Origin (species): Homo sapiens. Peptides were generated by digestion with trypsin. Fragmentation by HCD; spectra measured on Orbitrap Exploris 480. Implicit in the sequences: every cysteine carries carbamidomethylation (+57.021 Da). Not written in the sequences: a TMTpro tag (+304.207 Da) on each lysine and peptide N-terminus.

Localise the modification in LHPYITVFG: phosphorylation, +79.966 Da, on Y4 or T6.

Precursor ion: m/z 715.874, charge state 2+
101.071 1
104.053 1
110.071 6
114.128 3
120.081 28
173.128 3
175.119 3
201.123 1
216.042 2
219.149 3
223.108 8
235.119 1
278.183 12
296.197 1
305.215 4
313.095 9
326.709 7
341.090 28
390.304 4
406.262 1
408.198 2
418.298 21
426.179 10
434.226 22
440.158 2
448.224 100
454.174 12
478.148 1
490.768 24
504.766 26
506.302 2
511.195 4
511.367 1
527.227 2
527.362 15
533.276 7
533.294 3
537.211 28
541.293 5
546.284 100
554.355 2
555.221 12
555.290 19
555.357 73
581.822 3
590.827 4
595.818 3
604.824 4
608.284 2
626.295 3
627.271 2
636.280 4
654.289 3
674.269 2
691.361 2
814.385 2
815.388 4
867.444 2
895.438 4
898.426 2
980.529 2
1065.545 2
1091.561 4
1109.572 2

When tested against b4++ at 448.224, b5++ at 504.766 and b4 at 895.438, the placement at Y4 holds and the placement at T6 does not. It sits on Y4: LHPY(+79.97)ITVFG.

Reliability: high
Marked peaks: b4++ = 448.22, b6-H2O++ = 546.28, b2 = 555.36, internal PY(+79.97) = 341.09, imm. F = 120.08, b5++ = 504.77, b1 = 418.30, b6++ = 555.29, a2 = 527.36, internal PY(+79.97)I = 454.17, internal PY(+79.97)IT = 555.22, internal PY(+79.97)-CO = 313.10, y2 = 223.11, imm. H = 110.07, b4 = 895.44, tag ion = 305.22, a1 = 390.30, b6-H2O = 1091.56, b7++ = 604.82, b7-H2O++ = 595.82, internal PY(+79.97)ITV = 654.29, internal TV-CO = 173.13, imm. Y(ph) = 216.04, b6 = 1109.57, a4 = 867.44, internal HPY(+79.97) = 478.15, internal HP = 235.12, internal TV = 201.12